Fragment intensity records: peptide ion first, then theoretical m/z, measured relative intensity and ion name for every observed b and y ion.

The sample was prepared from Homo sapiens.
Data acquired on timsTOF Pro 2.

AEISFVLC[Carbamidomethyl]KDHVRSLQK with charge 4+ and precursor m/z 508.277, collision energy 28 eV
555.823 | 598 [y9(2+)]
631.389 | 257 [y5]
635.838 | 500 [y10(2+)]
692.380 | 999 [y11(2+)]
730.457 | 51 [y6]
741.914 | 598 [y12(2+)]
815.448 | 514 [y13(2+)]
858.964 | 654 [y14(2+)]
867.516 | 630 [y7]
982.543 | 593 [y8]
1270.668 | 280 [y10]

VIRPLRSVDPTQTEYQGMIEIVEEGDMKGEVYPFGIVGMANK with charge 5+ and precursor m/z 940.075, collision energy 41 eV
463.233 | 225 [y4]
517.279 | 999 [y10(2+)]
518.817 | 325 [b9(2+)]
520.255 | 287 [y5]
598.810 | 432 [y11(2+)]
619.323 | 404 [y6]
648.344 | 453 [y12(2+)]
681.896 | 487 [b12(2+)]
732.407 | 280 [y7]
732.420 | 152 [b13(2+)]
741.376 | 501 [y14(2+)]
789.429 | 519 [y8]
796.941 | 35 [b14(2+)]
805.424 | 629 [y15(2+)]
870.944 | 335 [y16(2+)]
878.473 | 415 [b15(2+)]
928.458 | 280 [y17(2+)]
936.497 | 162 [y9]
942.502 | 498 [b16(2+)]
971.013 | 429 [b17(2+)]
1021.490 | 259 [y19(2+)]
1033.550 | 335 [y10]
1036.533 | 384 [b18(2+)]
1036.626 | 263 [b9]
1086.011 | 266 [y20(2+)]
1093.075 | 522 [b19(2+)]
1133.679 | 207 [b10]
1135.545 | 501 [y21(2+)]
1157.597 | 311 [b20(2+)]
1192.087 | 207 [y22(2+)]
1196.613 | 280 [y11]
1214.139 | 194 [b21(2+)]
1256.609 | 111 [y23(2+)]
1313.151 | 249 [y24(2+)]
1328.194 | 411 [b23(2+)]
1392.715 | 242 [b24(2+)]

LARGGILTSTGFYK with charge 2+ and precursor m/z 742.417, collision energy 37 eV
310.176 | 881 [y2]
341.230 | 999 [b3]
457.245 | 305 [y3]
514.266 | 687 [y4]
568.357 | 389 [b6]
615.314 | 721 [y5]
681.441 | 631 [b7]
702.346 | 506 [y6]
782.488 | 534 [b8]
803.393 | 423 [y7]
869.520 | 62 [b9]
970.568 | 527 [b10]
1143.604 | 257 [y11]
1174.658 | 90 [b12]

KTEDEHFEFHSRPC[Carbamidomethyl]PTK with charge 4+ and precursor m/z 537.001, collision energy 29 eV
370.664 | 976 [b6(2+)]
474.219 | 558 [b4]
491.748 | 870 [y8(2+)]
565.282 | 658 [y9(2+)]
603.262 | 264 [b5]
629.803 | 599 [y10(2+)]
703.338 | 458 [y11(2+)]
758.398 | 353 [y6]
771.867 | 999 [y12(2+)]
772.350 | 300 [b12(2+)]
836.388 | 441 [y13(2+)]
845.430 | 270 [y7]
893.902 | 723 [y14(2+)]
949.418 | 576 [b15(2+)]
982.489 | 505 [y8]

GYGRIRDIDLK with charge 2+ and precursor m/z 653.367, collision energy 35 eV
434.215 | 707 [b4]
488.308 | 999 [y4]
703.400 | 187 [b6]
818.427 | 804 [b7]
872.520 | 292 [y7]
1046.538 | 374 [b9]
1248.706 | 455 [y10]

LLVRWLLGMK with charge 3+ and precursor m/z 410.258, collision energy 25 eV
335.175 | 792 [y3]
448.259 | 427 [y4]
501.799 | 999 [y8(2+)]
558.342 | 806 [y9(2+)]
668.424 | 834 [b5]
747.422 | 407 [y6]
781.508 | 379 [b6]
951.614 | 241 [b8]

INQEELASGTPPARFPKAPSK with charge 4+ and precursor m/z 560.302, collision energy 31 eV
228.134 | 206 [b2]
331.198 | 565 [y3]
356.193 | 287 [b3]
402.235 | 347 [y4]
485.235 | 293 [b4]
501.298 | 461 [y9(2+)]
530.330 | 275 [y5]
549.825 | 891 [y10(2+)]
598.351 | 634 [y11(2+)]
614.278 | 488 [b5]
627.382 | 320 [y6]
648.875 | 428 [y12(2+)]
677.385 | 227 [y13(2+)]
720.902 | 846 [y14(2+)]
727.362 | 197 [b6]
756.420 | 999 [y15(2+)]
774.451 | 66 [y7]
798.399 | 281 [b7]
806.410 | 161 [b15(2+)]
812.962 | 36 [y16(2+)]
877.483 | 398 [y17(2+)]
885.431 | 296 [b8]
930.552 | 212 [y8]
942.005 | 446 [y18(2+)]
1001.589 | 350 [y9]
1003.029 | 212 [b19(2+)]
1098.642 | 374 [y10]
1195.695 | 111 [y11]
1353.764 | 299 [y13]

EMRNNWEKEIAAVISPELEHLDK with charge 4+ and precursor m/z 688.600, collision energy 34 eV
490.756 | 651 [y8(2+)]
512.283 | 611 [y4]
531.234 | 451 [b4]
534.272 | 565 [y9(2+)]
609.272 | 822 [b9(2+)]
645.277 | 211 [b5]
665.814 | 428 [b10(2+)]
675.867 | 999 [y12(2+)]
701.333 | 662 [b11(2+)]
736.851 | 976 [b12(2+)]
754.409 | 502 [y6]
767.927 | 691 [y14(2+)]
786.385 | 474 [b13(2+)]
831.357 | 554 [b6]
883.452 | 451 [y7]
886.443 | 662 [b15(2+)]
960.399 | 388 [b7]
980.505 | 565 [y8]
1067.537 | 662 [y9]
1088.494 | 285 [b8]
1180.621 | 291 [y10]
1279.689 | 268 [y11]

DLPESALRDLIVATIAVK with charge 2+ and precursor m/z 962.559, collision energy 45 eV
246.181 | 195 [y2]
317.218 | 574 [y3]
326.171 | 418 [b3]
430.302 | 325 [y4]
455.214 | 202 [b4]
531.350 | 350 [y5]
542.246 | 339 [b5]
602.387 | 404 [y6]
613.283 | 267 [b6]
701.456 | 350 [y7]
726.367 | 249 [b7]
814.540 | 332 [y8]
882.468 | 227 [b8]
927.624 | 472 [y9]
997.495 | 281 [b9]
1042.651 | 141 [y10]
1110.579 | 206 [b10]
1198.752 | 76 [y11]
1223.663 | 999 [b11]
1322.731 | 353 [b12]
1382.873 | 260 [y13]
1393.769 | 220 [b13]
1469.905 | 307 [y14]
1494.816 | 321 [b14]
1607.900 | 108 [b15]
1678.937 | 170 [b16]

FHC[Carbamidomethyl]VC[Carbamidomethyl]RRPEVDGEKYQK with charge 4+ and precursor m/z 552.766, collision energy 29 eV
285.135 | 629 [b2]
376.701 | 422 [y6(2+)]
434.214 | 65 [y7(2+)]
438.235 | 837 [y3]
445.165 | 798 [b3]
548.269 | 876 [y9(2+)]
566.330 | 726 [y4]
674.846 | 811 [y11(2+)]
728.832 | 999 [b11(2+)]
752.394 | 234 [y6]
757.343 | 889 [b12(2+)]
821.864 | 311 [b13(2+)]
867.421 | 175 [y7]
885.912 | 804 [b14(2+)]

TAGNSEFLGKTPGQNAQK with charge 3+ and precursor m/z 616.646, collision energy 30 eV
230.114 | 115 [b3]
344.156 | 122 [b4]
371.696 | 196 [y7(2+)]
422.220 | 168 [y8(2+)]
460.251 | 115 [y4]
503.254 | 178 [b10(2+)]
514.778 | 197 [y10(2+)]
553.777 | 377 [b11(2+)]
571.320 | 254 [y11(2+)]
588.310 | 189 [y5]
644.854 | 162 [y12(2+)]
645.331 | 160 [y6]
707.299 | 130 [b7]
709.375 | 113 [y13(2+)]
742.384 | 322 [y7]
752.891 | 217 [y14(2+)]
787.384 | 64 [b16(2+)]
809.913 | 431 [y15(2+)]
820.384 | 194 [b8]
838.424 | 999 [y16(2+)]
843.432 | 338 [y8]
873.942 | 170 [y17(2+)]
971.527 | 94 [y9]
1005.500 | 78 [b10]
1028.548 | 141 [y10]
1106.548 | 106 [b11]
1141.632 | 72 [y11]

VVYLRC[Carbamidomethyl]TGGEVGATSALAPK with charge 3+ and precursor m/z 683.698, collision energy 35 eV
244.166 | 526 [y2]
315.203 | 265 [y3]
362.207 | 451 [b3]
428.287 | 719 [y4]
457.769 | 448 [y10(2+)]
475.292 | 336 [b4]
499.324 | 96 [y5]
503.761 | 426 [b9(2+)]
522.290 | 159 [y11(2+)]
568.282 | 314 [b10(2+)]
579.312 | 137 [y13(2+)]
586.356 | 230 [y6]
629.836 | 156 [y14(2+)]
631.393 | 171 [b5]
646.327 | 318 [b12(2+)]
681.845 | 442 [b13(2+)]
687.404 | 862 [y7]
732.369 | 342 [b14(2+)]
758.441 | 212 [y8]
787.901 | 367 [y16(2+)]
791.423 | 202 [b6]
815.462 | 999 [y9]
844.443 | 570 [y17(2+)]
892.471 | 735 [b7]
914.531 | 196 [y10]
925.975 | 486 [y18(2+)]
949.492 | 523 [b8]
975.509 | 610 [y19(2+)]
1006.514 | 230 [b9]
1043.573 | 224 [y11]
1100.595 | 199 [y12]
1135.556 | 401 [b10]
1157.616 | 221 [y13]
1234.625 | 149 [b11]
1258.664 | 96 [y14]
1291.646 | 193 [b12]
1362.683 | 283 [b13]